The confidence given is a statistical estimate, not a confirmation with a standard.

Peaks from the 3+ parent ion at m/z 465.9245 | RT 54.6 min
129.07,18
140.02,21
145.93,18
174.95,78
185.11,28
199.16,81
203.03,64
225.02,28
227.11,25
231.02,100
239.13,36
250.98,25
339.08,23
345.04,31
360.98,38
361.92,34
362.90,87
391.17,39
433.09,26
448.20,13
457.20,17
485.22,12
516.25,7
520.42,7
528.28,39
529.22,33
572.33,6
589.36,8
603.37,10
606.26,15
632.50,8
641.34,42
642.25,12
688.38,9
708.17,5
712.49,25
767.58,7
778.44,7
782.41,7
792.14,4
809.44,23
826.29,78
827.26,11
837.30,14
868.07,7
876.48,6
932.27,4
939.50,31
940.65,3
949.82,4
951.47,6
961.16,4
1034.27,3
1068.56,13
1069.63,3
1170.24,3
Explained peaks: {"y1": 174.95, "y3": 391.17, "y4": 528.28, "y5": 641.34, "y6": 712.49, "y7": 826.29, "y8": 939.50, "y9": 1068.56, "b2": 227.11, "b4": 457.20, "a2": 199.16, "y5+i": 642.25, "y7+i": 827.26, "y8+i": 940.65, "y9+i": 1069.63}
Best match: IITEINAIHTDR
Est. probability: 0.99
Also possible: none found
PTMs: none
Elemental formula: C60H102N18O20
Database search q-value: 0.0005
Protein: Laminin alpha 4 (lama4, Q2TJF5)
Residues: 771-782
Stretches of unproven order: T10-D11

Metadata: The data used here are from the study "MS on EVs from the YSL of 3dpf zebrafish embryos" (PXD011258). The material is from Danio rerio. Digested with trypsin. Instrument: LTQ Orbitrap; fragmentation: HCD. Fragment tolerance: 0.5 m/z.